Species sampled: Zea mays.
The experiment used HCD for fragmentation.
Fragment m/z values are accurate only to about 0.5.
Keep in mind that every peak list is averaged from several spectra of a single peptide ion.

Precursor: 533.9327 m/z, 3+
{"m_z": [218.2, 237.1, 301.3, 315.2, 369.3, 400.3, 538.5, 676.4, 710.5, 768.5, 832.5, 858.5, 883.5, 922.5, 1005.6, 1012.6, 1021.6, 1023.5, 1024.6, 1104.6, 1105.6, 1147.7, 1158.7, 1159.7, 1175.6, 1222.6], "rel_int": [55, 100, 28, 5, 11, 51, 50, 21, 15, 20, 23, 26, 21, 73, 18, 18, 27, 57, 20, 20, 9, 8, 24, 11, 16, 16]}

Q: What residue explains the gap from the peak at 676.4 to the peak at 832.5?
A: Difference 156.1, in line with arginine (R) (residue mass 156.1).

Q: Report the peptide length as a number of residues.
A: Its length is 13 residues.

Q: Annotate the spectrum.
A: 218.2 y2, 676.4 y6, 832.5 y7, 538.5 y9++, 1222.6 y10, 768.5 b6, 1021.6 b8

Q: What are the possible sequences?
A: ITYFQDRPDVM[+15.9949]AK, 98%

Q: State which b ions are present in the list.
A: b6 and b8.

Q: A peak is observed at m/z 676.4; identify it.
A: Ion y6 is the peak at m/z 676.4: the last 6 residues (PDVMAK), charge 1+.